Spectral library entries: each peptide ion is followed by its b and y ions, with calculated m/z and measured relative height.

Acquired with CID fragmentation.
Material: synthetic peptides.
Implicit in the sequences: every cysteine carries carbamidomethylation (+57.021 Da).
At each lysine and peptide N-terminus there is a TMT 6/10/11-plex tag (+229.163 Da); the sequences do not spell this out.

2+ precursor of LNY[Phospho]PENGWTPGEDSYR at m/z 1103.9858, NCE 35
823.358[1.00] (y7)
1040.465[0.39] (b6)
1167.506[0.38] (y10)
924.406[0.31] (y8)
425.214[0.28] (y3)
1507.645[0.28] (y13)
1283.566[0.25] (b8)
700.327[0.24] (b3)
926.422[0.18] (b5)
1782.757[0.18] (b13)
1281.549[0.13] (y11)
457.297[0.10] (b2)
540.241[0.10] (y4)
726.305[0.08] (y6)
1864.717[0.07] (y15)
1384.614[0.06] (b9)
1667.730[0.06] (b12)
343.254[0.05] (b1)
1110.485[0.03] (y9)
1750.674[0.03] (y14)
669.284[0.02] (y5)
1410.592[0.02] (y12)
1481.666[0.02] (b10)
1538.688[0.02] (b11)
584.257[0.01] (y10++)
797.380[0.01] (b4)
932.862[0.01] (y15++)
1097.487[0.01] (b7)

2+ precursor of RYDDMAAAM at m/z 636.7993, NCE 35
562.274[1.00] (b8++)
526.755[0.80] (b7++)
390.198[0.37] (b4++)
491.237[0.29] (b6++)
779.389[0.15] (b4)
1052.503[0.14] (b7)
664.362[0.13] (b3)
981.466[0.08] (b6)
455.718[0.07] (b5++)
1123.540[0.07] (b8)
221.095[0.03] (y2)
494.210[0.03] (y5)
910.429[0.03] (b5)
386.271[0.02] (b1)
609.237[0.02] (y6)
549.335[0.01] (b2)

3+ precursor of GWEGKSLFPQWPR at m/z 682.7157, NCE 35
794.948[1.00] (b10++)
608.858[0.98] (b7++)
722.917[0.77] (y10++)
602.314[0.57] (b3)
552.316[0.49] (b6++)
887.988[0.31] (b11++)
880.478[0.29] (y12++)
936.514[0.29] (b12++)
659.335[0.25] (b4)
830.431[0.25] (y6)
508.800[0.20] (b5++)
943.515[0.20] (y7)
586.310[0.17] (y4)
787.438[0.15] (y11++)
473.271[0.09] (b2)
1030.547[0.09] (y8)
272.172[0.08] (y2)
287.192[0.08] (b1)
472.261[0.06] (y7++)
458.251[0.05] (y3)
694.406[0.05] (y9++)
730.919[0.03] (b9++)
1216.709[0.03] (b7)
293.658[0.02] (y4++)
415.719[0.02] (y6++)

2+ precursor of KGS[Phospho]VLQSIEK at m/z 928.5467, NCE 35
740.912[1.00] (b9++)
910.516[0.48] (b4)
833.493[0.15] (y5)
376.276[0.14] (y1)
1045.646[0.14] (y7)
705.434[0.09] (y4)
946.577[0.08] (y6)
587.428[0.07] (b1)
505.318[0.06] (y2)
619.849[0.06] (b7++)
811.448[0.05] (b3)
1151.659[0.05] (b6)
1480.818[0.05] (b9)
473.792[0.04] (y6++)
618.402[0.04] (y3)
1023.600[0.04] (b5)
644.450[0.03] (b2)
1269.665[0.02] (y9)
1351.775[0.02] (b8)
576.333[0.01] (b6++)

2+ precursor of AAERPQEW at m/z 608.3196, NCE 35
506.275[1.00] (b7++)
501.287[0.33] (b3)
559.251[0.25] (y4)
915.432[0.22] (y7)
657.388[0.21] (b4)
715.352[0.18] (y5)
441.753[0.14] (b6++)
301.207[0.12] (b1)
372.244[0.11] (b2)
329.198[0.10] (b4++)
844.395[0.07] (y6)
205.097[0.04] (y1)
882.500[0.04] (b6)
377.724[0.03] (b5++)
458.220[0.03] (y7++)
462.198[0.03] (y3)
754.441[0.02] (b5)
1011.542[0.02] (b7)
334.140[0.01] (y2)
422.701[0.01] (y6++)

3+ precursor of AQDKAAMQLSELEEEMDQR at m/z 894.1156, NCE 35
1189.585[1.00] (b17++)
1190.570[0.51] (y18++)
651.866[0.45] (b8++)
816.445[0.37] (b11++)
1069.027[0.35] (y16++)
708.408[0.31] (b9++)
872.987[0.30] (b12++)
544.293[0.25] (b3)
937.508[0.25] (b13++)
303.178[0.23] (y2)
807.330[0.23] (y6)
1002.030[0.21] (b14++)
1066.551[0.21] (b15++)
751.924[0.18] (b10++)
587.836[0.16] (b7++)
1265.531[0.15] (y10)
522.316[0.14] (b6++)
936.373[0.13] (y7)
1049.457[0.11] (y8)
678.288[0.09] (y5)
486.798[0.08] (b5++)
1043.625[0.06] (b6)
1253.614[0.06] (b18++)
972.588[0.05] (b5)
1178.499[0.05] (y9)
1378.615[0.05] (y11)
429.266[0.04] (b2)
549.245[0.04] (y4)
1132.071[0.04] (b16++)
1174.665[0.04] (b7)
451.279[0.03] (b4++)
854.879[0.03] (y14++)
1302.724[0.03] (b8)
1506.674[0.03] (y12)
1631.883[0.03] (b11)
301.207[0.02] (b1)
689.811[0.02] (y11++)
819.361[0.02] (y13++)
901.551[0.02] (b4)
1126.540[0.02] (y17++)
1415.808[0.02] (b9)
1637.715[0.02] (y13)
633.269[0.01] (y10++)

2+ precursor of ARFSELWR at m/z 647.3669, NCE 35
474.282[1.00] (y3)
820.451[0.90] (b5)
1119.615[0.56] (b7)
560.311[0.30] (b7++)
604.377[0.26] (b3)
837.425[0.24] (y6)
603.325[0.18] (y4)
933.536[0.18] (b6)
457.308[0.14] (b2)
410.729[0.10] (b5++)
691.409[0.10] (b4)
301.207[0.08] (b1)
467.271[0.08] (b6++)
361.198[0.06] (y2)
690.357[0.06] (y5)
497.267[0.04] (y7++)
993.526[0.02] (y7)